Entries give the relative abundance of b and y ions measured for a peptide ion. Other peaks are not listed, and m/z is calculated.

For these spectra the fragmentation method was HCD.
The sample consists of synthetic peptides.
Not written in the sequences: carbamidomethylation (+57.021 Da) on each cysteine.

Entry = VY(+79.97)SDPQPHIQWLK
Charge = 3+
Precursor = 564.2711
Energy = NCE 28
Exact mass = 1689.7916
147.113 [43] y1
260.197 [17] y2
343.105 [58] b2
412.742 [4] y6^2
430.137 [4] b3
446.276 [7] y3
461.269 [29] y7^2
502.697 [4] b8^2
545.164 [92] b4
573.825 [100] y9^2
574.335 [59] y4
623.269 [15] b10^2
631.338 [3] y10^2
674.854 [19] y11^2
687.419 [14] y5
716.308 [4] b11^2
770.276 [4] b6
796.369 [31] y12^2
824.478 [10] y6
921.531 [100] y7

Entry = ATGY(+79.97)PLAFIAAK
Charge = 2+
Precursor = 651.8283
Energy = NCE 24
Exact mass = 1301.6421
147.113 [4] y1
173.092 [11] b2
218.150 [5] y2
230.114 [2] b3
289.187 [11] y3
402.271 [8] y4
415.760 [11] y8^2
473.143 [51] b4
537.275 [3] y9^2
549.340 [11] y5
565.786 [76] y10^2
570.196 [1] b5
616.310 [30] y11^2
620.377 [11] y6
683.280 [3] b6
733.461 [3] y7
754.317 [4] b7
830.513 [100] y8
901.386 [3] b8
1014.470 [4] b9
1073.543 [8] y9
1085.507 [3] b10
1130.565 [22] y10
1156.544 [2] b11

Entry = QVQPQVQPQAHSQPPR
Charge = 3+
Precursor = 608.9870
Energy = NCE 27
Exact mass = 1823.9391
228.134 [15] b2
356.193 [12] b3
361.191 [1] y6^2
369.224 [7] y3
453.246 [8] b4
497.283 [1] y4
509.265 [22] y9^2
573.294 [5] y10^2
584.315 [4] y5
622.828 [9] y11^2
686.858 [4] y12^2
721.374 [4] y6
735.384 [100] y13^2
792.411 [3] y7
799.413 [7] y14^2
1017.522 [13] y9
1145.581 [2] y10
1244.649 [2] y11

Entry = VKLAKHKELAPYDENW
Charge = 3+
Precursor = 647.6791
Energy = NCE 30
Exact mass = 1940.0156
205.097 [100] y1
228.171 [35] b2
319.140 [37] y2
341.255 [13] b3
403.274 [6] b7^2
412.292 [9] b4
448.183 [2] y3
467.795 [6] b8^2
524.337 [13] b9^2
540.387 [13] b5
559.856 [61] b10^2
608.382 [11] b11^2
677.446 [4] b6
689.914 [30] b12^2
747.427 [67] b13^2
811.949 [63] b14^2
823.326 [7] y6
857.433 [7] y14^2
868.970 [87] b15^2
1047.667 [6] b9
1118.704 [31] b10

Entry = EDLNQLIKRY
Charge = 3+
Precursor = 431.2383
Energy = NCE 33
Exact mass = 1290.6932
182.081 [4] y1
245.077 [5] b2
290.184 [12] y4^2
338.182 [30] y2
346.726 [15] y5^2
410.756 [21] y6^2
466.277 [65] y3
467.777 [100] y7^2
524.319 [38] y8^2
579.361 [84] y4
581.833 [16] y9^2
692.445 [78] y5
820.504 [24] y6
934.547 [13] y7

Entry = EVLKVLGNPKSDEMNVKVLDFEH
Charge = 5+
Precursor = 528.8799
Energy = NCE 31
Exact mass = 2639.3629
156.077 [100] y1
216.598 [2] y3^2
229.118 [6] b2
285.119 [11] y2
342.202 [2] b3
380.187 [2] y6^2
432.188 [23] y3
444.235 [18] y7^2
493.769 [13] y8^2
547.215 [25] y4
550.790 [35] y9^2
564.275 [1] y14^3
569.366 [1] b5
596.626 [22] y15^3
616.311 [9] y10^2
634.640 [4] y16^3
640.864 [1] b12^2
653.647 [25] y17^3
660.299 [27] y5
661.031 [3] b18^3
680.832 [3] y11^2
691.342 [11] y18^3
705.385 [3] b13^2
724.365 [13] y19^3
738.345 [2] y12^2
759.367 [28] y6
767.063 [3] y20^3
781.861 [12] y13^2
845.909 [2] y14^2
877.461 [2] b16^2
887.462 [13] y7
894.435 [5] y15^2
986.531 [2] y8

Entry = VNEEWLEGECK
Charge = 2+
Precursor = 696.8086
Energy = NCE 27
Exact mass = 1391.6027
147.113 [6] y1
214.119 [68] b2
307.143 [35] y2
343.161 [35] b3
436.186 [6] y3
461.210 [3] y7^2
472.204 [21] b4
493.208 [65] y4
590.253 [2] y9^2
622.250 [74] y5
647.274 [6] y10^2
658.283 [11] b5
735.334 [86] y6
771.367 [7] b6
900.410 [4] b7
921.413 [100] y7
1050.456 [53] y8
1086.474 [1] b9
1179.499 [67] y9
1293.542 [21] y10

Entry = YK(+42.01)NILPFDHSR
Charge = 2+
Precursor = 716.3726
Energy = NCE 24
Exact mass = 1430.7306
175.119 [1] y1
262.151 [3] y2
334.176 [33] b2
399.210 [8] y3
448.219 [24] b3
514.237 [3] y4
549.788 [4] y9^2
561.303 [33] b4
634.841 [10] y10^2
661.305 [2] y5
674.387 [19] b5
758.358 [100] y6
871.442 [44] y7
984.526 [13] y8
1033.535 [1] b8
1098.569 [44] y9
1170.594 [2] b9
1257.626 [1] b10

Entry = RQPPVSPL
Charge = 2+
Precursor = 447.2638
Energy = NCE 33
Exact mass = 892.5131
132.102 [6] y1
229.155 [100] y2
240.140 [4] b4^2
285.167 [19] b2
316.187 [12] y3
333.190 [3] b6^2
382.220 [3] b3
479.272 [1] b4
578.341 [24] b5
609.361 [3] y6
665.373 [64] b6

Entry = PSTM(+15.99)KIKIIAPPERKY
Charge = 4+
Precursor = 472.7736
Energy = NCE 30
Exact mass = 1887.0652
182.081 [5] y1
185.092 [10] b2
233.642 [7] y3^2
281.139 [1] b5^2
286.140 [2] b3
337.681 [3] b6^2
346.690 [7] y5^2
367.223 [3] b10^3
395.216 [92] y6^2
399.574 [11] b11^3
401.728 [8] b7^2
405.580 [3] y10^3
430.735 [15] y7^2
433.175 [4] b4
458.270 [13] b8^2
466.277 [9] y3
487.277 [5] y8^2
514.812 [9] b9^2
534.985 [2] y13^3
543.819 [8] y9^2
550.331 [63] b10^2
561.270 [7] b5
568.667 [10] y14^3
569.671 [3] b15^3
595.320 [17] y4
597.678 [26] y15^3
598.857 [2] b11^2
607.866 [8] y10^2
664.408 [2] y11^2
674.354 [8] b6
692.373 [100] y5
728.456 [2] y12^2
789.425 [47] y6
860.462 [12] y7
973.547 [4] y8

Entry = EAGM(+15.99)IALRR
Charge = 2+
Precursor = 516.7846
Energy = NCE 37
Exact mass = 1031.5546
175.119 [100] y1
201.087 [14] b2
258.108 [23] b3
258.174 [6] y4^2
314.716 [17] y5^2
331.220 [6] y2
405.144 [6] b4
416.745 [9] y7^2
444.304 [11] y3
452.263 [11] y8^2
515.341 [26] y4
628.425 [14] y5